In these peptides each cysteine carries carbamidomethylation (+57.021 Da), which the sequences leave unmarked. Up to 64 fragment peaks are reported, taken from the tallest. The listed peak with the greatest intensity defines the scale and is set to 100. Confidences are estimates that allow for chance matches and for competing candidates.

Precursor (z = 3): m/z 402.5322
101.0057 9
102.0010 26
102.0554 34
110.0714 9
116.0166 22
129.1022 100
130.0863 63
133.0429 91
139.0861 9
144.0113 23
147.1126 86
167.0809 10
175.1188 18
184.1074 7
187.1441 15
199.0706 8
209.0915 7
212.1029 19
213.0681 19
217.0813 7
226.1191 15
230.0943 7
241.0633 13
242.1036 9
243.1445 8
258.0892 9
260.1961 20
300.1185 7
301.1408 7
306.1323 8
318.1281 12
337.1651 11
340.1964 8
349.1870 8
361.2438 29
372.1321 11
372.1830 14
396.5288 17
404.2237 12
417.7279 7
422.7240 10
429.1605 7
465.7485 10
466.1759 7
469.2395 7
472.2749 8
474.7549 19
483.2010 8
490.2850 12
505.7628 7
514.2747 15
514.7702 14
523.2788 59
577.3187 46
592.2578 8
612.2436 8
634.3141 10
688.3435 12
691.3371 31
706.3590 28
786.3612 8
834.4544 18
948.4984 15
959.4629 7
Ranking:
1) CPNKESETIK - very high, 99%
Elemental formula: C49H84N14O19S
Calculated mass: 1204.5758 Da
Bond coverage: 9 of 9
From protein: Integrin beta-1 (Itgb1, P09055)
Protein's organism: Mus musculus
Stretches of unproven order: none
Fragment ions:
* 102.06 = immonium E
* 129.10 = y1-H2O
* 130.09 = y1-NH3
* 133.04 = a1
* 147.11 = y1
* 184.11 = int PN-CO
* 199.07 = int ES-H2O
* 212.10 = int PN
* 217.08 = int ES
* 230.09 = a2
* 242.10 = b4-NH3(2+)
* 243.14 = int NK
* 258.09 = b2
* 260.20 = y2
* 300.12 = int SET-H2O
* 306.13 = b5-H2O(2+)
* 318.13 = int SET
* 340.20 = int PNK
* 349.19 = y9(3+)
* 361.24 = y3
* 372.13 = b3
* 396.53 = precursor-H2O(3+)
* 417.73 = y7(2+)
* 465.75 = y8-H2O(2+)
* 469.24 = int PNKE
* 472.27 = y4-H2O
* 474.75 = y8(2+)
* 483.20 = b4-NH3
* 490.29 = y4
* 514.27 = y9-H2O(2+)
* 514.77 = y9-NH3(2+)
* 523.28 = y9(2+)
* 577.32 = y5
* 612.24 = b5-NH3
* 688.34 = y6-H2O
* 706.36 = y6
* 834.45 = y7
* 948.50 = y8

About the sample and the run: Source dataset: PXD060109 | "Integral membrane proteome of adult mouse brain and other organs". organism=Mus musculus. The sample: genotype: wild type; material: lung; extract: integral membrane fraction (carbonate-extracted); time: adult. enzyme=trypsin.